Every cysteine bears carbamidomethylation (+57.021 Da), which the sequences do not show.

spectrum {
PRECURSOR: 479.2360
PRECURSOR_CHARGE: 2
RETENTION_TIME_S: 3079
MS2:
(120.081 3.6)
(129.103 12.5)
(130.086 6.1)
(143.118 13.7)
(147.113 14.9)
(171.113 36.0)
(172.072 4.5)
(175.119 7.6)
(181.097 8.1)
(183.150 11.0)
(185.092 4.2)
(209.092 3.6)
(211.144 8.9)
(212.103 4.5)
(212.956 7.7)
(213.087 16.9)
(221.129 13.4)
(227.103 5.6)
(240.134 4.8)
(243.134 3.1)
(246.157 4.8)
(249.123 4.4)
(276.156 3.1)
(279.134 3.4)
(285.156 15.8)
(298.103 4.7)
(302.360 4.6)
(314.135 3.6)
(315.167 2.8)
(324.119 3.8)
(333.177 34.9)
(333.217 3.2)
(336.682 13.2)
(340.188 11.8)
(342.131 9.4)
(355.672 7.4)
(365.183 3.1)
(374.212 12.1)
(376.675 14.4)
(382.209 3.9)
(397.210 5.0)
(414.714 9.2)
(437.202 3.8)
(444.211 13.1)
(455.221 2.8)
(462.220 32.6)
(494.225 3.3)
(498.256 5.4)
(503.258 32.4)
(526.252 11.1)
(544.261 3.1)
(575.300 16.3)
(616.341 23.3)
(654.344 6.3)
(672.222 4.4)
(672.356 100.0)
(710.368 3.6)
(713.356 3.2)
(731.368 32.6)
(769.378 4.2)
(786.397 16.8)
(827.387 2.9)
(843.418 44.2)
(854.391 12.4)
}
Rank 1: [Formyl]-TPDLEQAR, probability 65%; alternatively T[Formyl]PDLEQAR, probability 20%
Same sequence; the site is what is uncertain.
Source protein: Mitochondrial 2-methylisocitrate lyase ICL2 (ICL2, Q12031); Species: Saccharomyces cerevisiae; Measured neutral mass: 956.457 Da
Annotated peaks (first sequence): 175.12 y1 | 209.09 b2-H2O | 227.10 b2 | 246.16 y2 | 314.14 a3 | 324.12 b3-H2O | 342.13 b3 | 374.21 y3 | 414.71 y7++ | 437.20 b4-H2O | 503.26 y4 | 616.34 y5 | 713.36 y6-H2O | 731.37 y6

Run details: Source organism: Saccharomyces cerevisiae. Recorded for this sample: material: isolated mitochondria; extract: digitonin-solubilised protein complexes, blue native gel slice; fraction: gel slice 113. Digestion of the proteins employed trypsin. Mass spectrometer used: Orbitrap Exploris 480.